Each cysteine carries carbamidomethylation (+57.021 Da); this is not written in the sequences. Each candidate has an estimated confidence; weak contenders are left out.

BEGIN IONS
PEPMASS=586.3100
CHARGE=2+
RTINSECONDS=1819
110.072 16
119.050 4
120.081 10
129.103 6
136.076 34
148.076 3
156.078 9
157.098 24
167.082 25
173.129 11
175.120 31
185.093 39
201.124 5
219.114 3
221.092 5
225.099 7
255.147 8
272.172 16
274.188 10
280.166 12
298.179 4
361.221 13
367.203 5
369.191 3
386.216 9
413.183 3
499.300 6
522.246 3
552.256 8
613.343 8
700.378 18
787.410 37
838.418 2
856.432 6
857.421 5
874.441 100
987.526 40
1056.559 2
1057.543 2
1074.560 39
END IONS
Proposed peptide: PSISSSNLNPR, probability 99%
Formula: C48H82N16O18
Observed mass: 1170.605 Da
Residues whose order the peaks leave open: none
Fragment matches:
* 175.120 = y1
* 272.172 = y2
* 386.216 = y3
* 499.300 = y4
* 613.343 = y5
* 700.378 = y6
* 787.410 = y7
* 874.441 = y8
* 987.526 = y9
* 1074.560 = y10
* 185.093 = b2
* 298.179 = b3
* 255.147 = y2-17
* 369.191 = y3-17
* 856.432 = y8-18
* 857.421 = y8-17
* 167.082 = b2-18
* 280.166 = b3-18
* 367.203 = b4-18
* 157.098 = a2
* 173.129 = internal-SI-28
* 201.124 = internal-SI

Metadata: The material is from Homo sapiens. Digestion: trypsin. Which fragmentation method? HCD.